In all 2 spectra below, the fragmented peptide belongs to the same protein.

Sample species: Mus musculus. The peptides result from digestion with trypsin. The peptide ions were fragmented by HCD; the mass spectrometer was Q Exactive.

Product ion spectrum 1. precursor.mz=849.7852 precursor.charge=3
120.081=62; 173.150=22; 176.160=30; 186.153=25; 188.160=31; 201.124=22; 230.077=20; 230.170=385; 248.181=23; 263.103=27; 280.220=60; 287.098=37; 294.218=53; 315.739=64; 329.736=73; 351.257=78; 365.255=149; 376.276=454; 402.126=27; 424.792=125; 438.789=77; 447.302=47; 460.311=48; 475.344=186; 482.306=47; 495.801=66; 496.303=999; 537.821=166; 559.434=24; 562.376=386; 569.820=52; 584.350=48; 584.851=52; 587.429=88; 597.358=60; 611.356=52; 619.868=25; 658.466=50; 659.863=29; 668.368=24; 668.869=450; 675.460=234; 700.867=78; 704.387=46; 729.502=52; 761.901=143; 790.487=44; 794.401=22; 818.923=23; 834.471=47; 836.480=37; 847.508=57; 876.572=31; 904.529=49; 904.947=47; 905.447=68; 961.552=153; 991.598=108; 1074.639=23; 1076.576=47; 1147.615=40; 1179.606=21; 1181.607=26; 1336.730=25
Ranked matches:
1. (tmt)-K(tmt)AAFDM(ox)FDADGGGDISVK(tmt) (confidence 99%)
Fragment assignments:
m/z 120.08: immonium F
m/z 201.12: IS internal
m/z 230.08: DGG internal
m/z 230.17: intact tag
m/z 263.10: FD internal
m/z 287.10: DGGG internal
m/z 294.22: b(1)²⁺
m/z 329.74: b(2)²⁺
m/z 365.26: b(3)²⁺
m/z 376.28: y(1)
m/z 438.79: b(4)²⁺
m/z 475.34: y(2)
m/z 496.30: b(5)²⁺
m/z 559.43: a(1)
m/z 562.38: y(3)
m/z 569.82: b(6)²⁺
m/z 587.43: b(1)
m/z 658.47: b(2)
m/z 675.46: y(4)
m/z 700.87: b(8)²⁺
m/z 729.50: b(3)
m/z 790.49: y(5)
m/z 847.51: y(6)
m/z 876.57: b(4)
m/z 904.53: y(7)
m/z 961.55: y(8)
m/z 991.60: b(5)
m/z 1074.64: b(6)-CH4SO
m/z 1076.58: y(9)
m/z 1147.62: y(10)
m/z 1336.73: b(8)-CH4SO

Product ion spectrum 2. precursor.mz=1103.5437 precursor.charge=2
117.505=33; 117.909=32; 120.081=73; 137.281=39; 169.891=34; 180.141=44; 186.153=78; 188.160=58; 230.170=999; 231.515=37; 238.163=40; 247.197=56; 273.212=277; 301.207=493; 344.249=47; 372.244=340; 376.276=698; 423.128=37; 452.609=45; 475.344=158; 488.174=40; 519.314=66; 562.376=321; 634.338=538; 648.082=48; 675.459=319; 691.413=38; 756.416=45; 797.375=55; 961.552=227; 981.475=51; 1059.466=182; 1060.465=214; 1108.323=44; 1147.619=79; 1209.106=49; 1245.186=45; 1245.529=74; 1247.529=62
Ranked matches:
1. (tmt)-AAFDM(diox)FDADGGGDISVK(tmt) (confidence 90%)
Fragment assignments:
m/z 120.08: immonium F
m/z 230.17: intact tag
m/z 273.21: a(1)
m/z 301.21: b(1)
m/z 344.25: a(2)
m/z 372.24: b(2)
m/z 376.28: y(1)
m/z 475.34: y(2)
m/z 519.31: b(3)
m/z 562.38: y(3)
m/z 634.34: b(4)
m/z 675.46: y(4)
m/z 797.38: b(5)
m/z 961.55: y(8)
m/z 1059.47: b(7)
m/z 1060.47: b(7) isotope
m/z 1147.62: y(10)
m/z 1245.53: b(9)

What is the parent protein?
Troponin C, skeletal muscle (Tnnc2, P20801).

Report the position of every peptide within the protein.
KAAFDMFDADGGGDISVK (21-38), AAFDMFDADGGGDISVK (22-38).

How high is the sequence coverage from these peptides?
The protein has 160 residues and they cover 18 of them (11%).